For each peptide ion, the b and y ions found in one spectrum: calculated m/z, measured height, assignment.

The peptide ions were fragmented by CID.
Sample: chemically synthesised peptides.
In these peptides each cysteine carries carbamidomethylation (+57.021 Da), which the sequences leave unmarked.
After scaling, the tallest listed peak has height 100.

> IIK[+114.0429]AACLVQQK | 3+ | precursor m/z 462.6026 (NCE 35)
BEGIN PEAKS
(580.316; 100) <y9(2+)>
(502.298; 47) <y4>
(386.213; 39) <b6(2+)>
(442.755; 36) <b7(2+)>
(615.382; 29) <y5>
(403.230; 23) <y3>
(227.175; 20) <b2>
(388.210; 13) <y6(2+)>
(492.289; 13) <b8(2+)>
(636.858; 13) <y10(2+)>
(308.195; 11) <y5(2+)>
(611.388; 9) <b5>
(771.418; 8) <b6>
(251.653; 6) <y4(2+)>
(620.348; 6) <b10(2+)>
(306.197; 5) <b5(2+)>
(423.729; 5) <y7(2+)>
(556.318; 5) <b9(2+)>
(884.502; 5) <b7>
(775.413; 4) <y6>
(275.171; 3) <y2>
(540.350; 3) <b4>
(469.313; 2) <b3>
(147.113; 1) <y1>
END PEAKS

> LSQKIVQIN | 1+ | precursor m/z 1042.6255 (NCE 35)
BEGIN PEAKS
(910.572; 100) <b8>
(797.488; 26) <b7>
(669.429; 23) <b6>
(570.361; 12) <b5>
(457.277; 4) <b4>
(714.451; 3) <y6>
(842.509; 2) <y7>
(329.182; 1) <b3>
END PEAKS

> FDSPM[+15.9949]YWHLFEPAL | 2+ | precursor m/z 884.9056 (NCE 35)
BEGIN PEAKS
(1469.620; 100) <b11>
(819.358; 61) <b13(2+)>
(300.192; 41) <y3>
(710.342; 28) <y11(2+)>
(1340.577; 28) <b10>
(753.858; 23) <y12(2+)>
(826.446; 18) <y7>
(783.840; 16) <b12(2+)>
(1012.525; 9) <y8>
(429.234; 8) <y4>
(811.371; 8) <y13(2+)>
(735.313; 7) <b11(2+)>
(943.365; 7) <b7>
(1080.424; 7) <b8>
(757.286; 5) <b6>
(1175.588; 5) <y9>
(1193.508; 5) <b9>
(689.387; 4) <y6>
(594.223; 3) <b5>
(1322.624; 3) <y10>
(576.303; 2) <y5>
(661.816; 2) <y10(2+)>
(670.792; 2) <b10(2+)>
(1419.677; 2) <y11>
(540.716; 1) <b8(2+)>
(588.298; 1) <y9(2+)>
(1506.709; 1) <y12>
END PEAKS